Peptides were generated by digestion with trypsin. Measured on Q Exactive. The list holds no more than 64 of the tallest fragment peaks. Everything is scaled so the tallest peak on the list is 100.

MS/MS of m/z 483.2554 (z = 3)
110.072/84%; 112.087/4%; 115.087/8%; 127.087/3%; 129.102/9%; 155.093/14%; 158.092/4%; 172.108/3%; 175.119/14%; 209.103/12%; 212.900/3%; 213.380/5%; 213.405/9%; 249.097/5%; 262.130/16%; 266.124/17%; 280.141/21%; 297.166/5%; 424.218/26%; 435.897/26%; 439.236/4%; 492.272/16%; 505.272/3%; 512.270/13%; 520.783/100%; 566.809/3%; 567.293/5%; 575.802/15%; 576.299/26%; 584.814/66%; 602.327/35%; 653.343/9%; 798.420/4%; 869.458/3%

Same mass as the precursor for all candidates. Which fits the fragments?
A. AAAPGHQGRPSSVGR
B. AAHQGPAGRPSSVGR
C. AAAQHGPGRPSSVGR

B
Series b and y, matched ions: 4 for A, 8 for B and 4 for C.

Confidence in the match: secure, 99%
Peak assignments:
175.119: y1
505.272: y5
602.327: y6
492.272: y10^2
520.783: y11^2
584.814: y12^2
653.343: y13^2
435.897: y13^3
280.141: b3
158.092: y1-NH3
798.420: y8-NH3
869.458: y9-NH3
512.270: y11-NH3^2
575.802: y12-H2O^2
576.299: y12-NH3^2
262.130: b3-H2O
115.087: a2
209.103: int. AH
266.124: int. HQ
110.072: H immonium
112.087: R-NH3 immonium